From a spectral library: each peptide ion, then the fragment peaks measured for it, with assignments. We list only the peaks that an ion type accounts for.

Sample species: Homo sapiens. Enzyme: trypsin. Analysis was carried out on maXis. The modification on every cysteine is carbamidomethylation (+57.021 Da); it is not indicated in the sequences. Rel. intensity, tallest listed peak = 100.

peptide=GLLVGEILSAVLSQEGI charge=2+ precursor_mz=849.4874
284.1960 (20) "b3"; 300.1560 (22) "y3-18"; 383.2670 (24) "b4"; 440.2860 (18) "b5"; 446.2220 (28) "y4"; 458.2240 (21) "int LSQE"; 515.2460 (21) "y5-18"; 533.2610 (66) "y5"; 569.3300 (71) "b6"; 646.3410 (71) "y6";
654.4170 (30) "a7"; 682.4150 (100) "b7"; 745.4150 (34) "y7"; 795.4980 (38) "b8"; 903.4810 (28) "y9"; 935.5560 (20) "b10-18"; 953.5680 (36) "b10"; 998.5440 (22) "y10-18"; 1016.5560 (46) "y10"; 1052.6320 (96) "b11";
1165.7230 (18) "b12"; 1362.8080 (19) "b14-18"
Conf.: confident